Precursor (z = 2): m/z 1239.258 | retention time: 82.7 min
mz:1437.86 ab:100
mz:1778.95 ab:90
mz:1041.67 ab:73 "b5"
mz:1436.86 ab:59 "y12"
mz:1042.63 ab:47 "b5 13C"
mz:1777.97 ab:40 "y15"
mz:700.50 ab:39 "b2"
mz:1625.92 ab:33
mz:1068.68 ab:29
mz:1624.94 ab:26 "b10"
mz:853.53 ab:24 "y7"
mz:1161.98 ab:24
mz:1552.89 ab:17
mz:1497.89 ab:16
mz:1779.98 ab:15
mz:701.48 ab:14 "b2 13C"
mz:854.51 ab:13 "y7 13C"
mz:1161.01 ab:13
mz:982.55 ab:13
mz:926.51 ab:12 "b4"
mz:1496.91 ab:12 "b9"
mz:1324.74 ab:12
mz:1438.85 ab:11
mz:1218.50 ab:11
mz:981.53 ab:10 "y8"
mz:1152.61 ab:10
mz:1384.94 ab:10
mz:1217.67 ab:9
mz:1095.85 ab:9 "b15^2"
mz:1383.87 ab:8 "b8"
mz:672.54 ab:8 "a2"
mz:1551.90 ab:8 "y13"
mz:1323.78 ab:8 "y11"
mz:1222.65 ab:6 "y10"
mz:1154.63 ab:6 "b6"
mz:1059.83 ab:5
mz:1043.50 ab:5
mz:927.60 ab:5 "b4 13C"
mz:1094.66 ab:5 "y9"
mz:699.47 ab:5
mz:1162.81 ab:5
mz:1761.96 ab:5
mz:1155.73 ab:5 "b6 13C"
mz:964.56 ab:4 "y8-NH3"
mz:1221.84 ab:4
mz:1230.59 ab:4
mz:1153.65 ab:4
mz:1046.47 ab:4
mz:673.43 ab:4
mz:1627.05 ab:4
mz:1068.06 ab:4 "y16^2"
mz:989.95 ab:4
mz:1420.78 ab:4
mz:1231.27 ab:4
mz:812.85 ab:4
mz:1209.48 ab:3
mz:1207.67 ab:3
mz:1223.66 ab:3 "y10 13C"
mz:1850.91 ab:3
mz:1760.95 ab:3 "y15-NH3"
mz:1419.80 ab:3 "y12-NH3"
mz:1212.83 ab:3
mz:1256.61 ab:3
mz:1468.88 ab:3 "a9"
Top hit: (tmt)-LK(tmt)PEDITQIQPQQLVLR (secure)
Calculated monoisotopic mass: 2476.4783 Da; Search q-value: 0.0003; From protein: Integrin beta-1 (ITGB1, P05556); Measured neutral mass: 2476.501 Da; Order taken from the database: P3-E4, P11-V15, L16-R17

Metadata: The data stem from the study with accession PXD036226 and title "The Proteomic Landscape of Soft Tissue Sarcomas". Source organism: Homo sapiens. The sample: material: formalin-fixed paraffin-embedded tumour tissue; clinical group: soft tissue sarcoma; mixed: 10 sarcoma patient samples plus pooled reference; fraction: high-pH fraction 04. Peptides were produced with trypsin as the protease. Mass spectrometer Orbitrap Fusion Lumos, fragmentation CID. MS2 resolution: low (0.5 m/z tolerance).